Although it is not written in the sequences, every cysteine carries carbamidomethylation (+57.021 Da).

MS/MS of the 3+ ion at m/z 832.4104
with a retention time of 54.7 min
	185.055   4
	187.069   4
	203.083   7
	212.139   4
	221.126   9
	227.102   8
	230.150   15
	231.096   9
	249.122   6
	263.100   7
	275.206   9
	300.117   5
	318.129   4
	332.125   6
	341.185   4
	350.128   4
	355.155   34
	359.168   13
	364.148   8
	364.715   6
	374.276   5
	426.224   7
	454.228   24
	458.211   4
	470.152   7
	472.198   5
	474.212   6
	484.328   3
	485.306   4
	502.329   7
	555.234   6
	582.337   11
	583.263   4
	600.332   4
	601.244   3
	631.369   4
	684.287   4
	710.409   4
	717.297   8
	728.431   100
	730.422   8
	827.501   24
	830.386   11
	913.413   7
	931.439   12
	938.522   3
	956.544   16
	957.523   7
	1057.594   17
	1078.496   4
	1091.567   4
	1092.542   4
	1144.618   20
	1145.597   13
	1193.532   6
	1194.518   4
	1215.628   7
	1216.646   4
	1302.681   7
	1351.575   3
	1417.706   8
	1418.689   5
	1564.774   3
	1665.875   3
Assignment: TKEN(deam)GGEITFDSASTEVPEQVKK
How sure: high
Also possible: none
Formula: C106H171N27O42 | Precursor error: +0.8 ppm | Explained intensity: 69% | Cleavages seen: 17 of 22 | Source protein: Foldase protein PrsA (prsA, Q97R51) | Location: 186-208 | Species: Streptococcus pneumoniae | Measured neutral mass: 2494.209 Da | Order not shown by the fragments: T1-K2, E3-N4, G5-E7
Ions assigned:
	185.055   4 "?"
	187.069   4 "int. GE"
	203.083   7 "?"
	212.139   4 "b2-18"
	221.126   9 "int. TF-28"
	227.102   8 "int. PE"
	230.150   15 "b2"
	231.096   9 "int. TE"
	249.122   6 "int. TF"
	263.100   7 "int. FD"
	275.206   9 "y2"
	300.117   5 "int. STE-18"
	318.129   4 "int. STE"
	332.125   6 "?"
	341.185   4 "b3-18"
	350.128   4 "?"
	355.155   34 "?"
	359.168   13 "?"
	364.148   8 "int. TFD"
	364.715   6 "y6(2+)"
	374.276   5 "y3"
	426.224   7 "?"
	454.228   24 "int. VPEQ"
	458.211   4 "?"
	470.152   7 "?"
	472.198   5 "?"
	474.212   6 "b4"
	484.328   3 "?"
	485.306   4 "y4-17"
	502.329   7 "y4"
	555.234   6 "?"
	582.337   11 "?"
	583.263   4 "?"
	600.332   4 "?"
	601.244   3 "?"
	631.369   4 "y5"
	684.287   4 "?"
	710.409   4 "y6-18"
	717.297   8 "b7"
	728.431   100 "y6"
	730.422   8 "?"
	827.501   24 "y7"
	830.386   11 "b8"
	913.413   7 "b9-18"
	931.439   12 "b9"
	938.522   3 "y8-18"
	956.544   16 "y8"
	957.523   7 "?"
	1057.594   17 "y9"
	1078.496   4 "b10"
	1091.567   4 "?"
	1092.542   4 "?"
	1144.618   20 "y10"
	1145.597   13 "?"
	1193.532   6 "b11"
	1194.518   4 "?"
	1215.628   7 "y11"
	1216.646   4 "?"
	1302.681   7 "y12"
	1351.575   3 "b13"
	1417.706   8 "y13"
	1418.689   5 "?"
	1564.774   3 "y14"
	1665.875   3 "?"

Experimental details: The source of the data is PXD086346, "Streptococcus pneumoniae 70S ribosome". The sample originates from Streptococcus pneumoniae TIGR4. Recorded for this sample: strain: TIGR4; material: purified 70S ribosome; genotype: wild type; extract: in-gel trypsin digest, three gel slices. Enzymatic digestion was performed using trypsin. Spectra were acquired on Q Exactive HF.